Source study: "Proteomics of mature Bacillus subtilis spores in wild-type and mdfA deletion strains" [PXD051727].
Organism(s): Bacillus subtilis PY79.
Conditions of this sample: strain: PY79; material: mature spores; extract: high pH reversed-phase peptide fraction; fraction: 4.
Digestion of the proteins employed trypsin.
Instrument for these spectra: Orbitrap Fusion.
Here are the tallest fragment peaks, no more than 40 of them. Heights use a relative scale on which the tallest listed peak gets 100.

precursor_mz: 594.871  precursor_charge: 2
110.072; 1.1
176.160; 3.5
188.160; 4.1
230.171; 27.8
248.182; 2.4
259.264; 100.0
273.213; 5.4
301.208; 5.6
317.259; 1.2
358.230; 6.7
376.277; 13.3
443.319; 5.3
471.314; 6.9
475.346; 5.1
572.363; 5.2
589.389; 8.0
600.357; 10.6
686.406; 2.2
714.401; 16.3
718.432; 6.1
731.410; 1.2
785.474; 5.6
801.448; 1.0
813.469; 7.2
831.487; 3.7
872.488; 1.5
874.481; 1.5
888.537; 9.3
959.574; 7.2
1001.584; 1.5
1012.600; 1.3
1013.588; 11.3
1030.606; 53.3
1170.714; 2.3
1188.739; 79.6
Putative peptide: (tmt)-AGLENVK(tmt) (0.99)
PTMs: a TMT 6/10/11-plex tag on the N-terminus and a TMT 6/10/11-plex tag on K7 | Calculated mass: 1187.7280 Da | Bond coverage: 6 of 6 | Species: Bacillus subtilis | Observed mass: 1187.727 Da | Order taken from the database: none
Explained peaks: {"y1": 376.277, "y2": 475.346, "y3": 589.389, "y4": 718.432, "y6": 888.537, "b1": 301.208, "b2": 358.230, "b3": 471.314, "b4": 600.357, "b5": 714.401, "b6": 813.469, "y3-NH3": 572.363, "a1": 273.213, "a3": 443.319, "a5": 686.406, "a6": 785.474, "precursor": 1188.739, "intact tag": 230.171}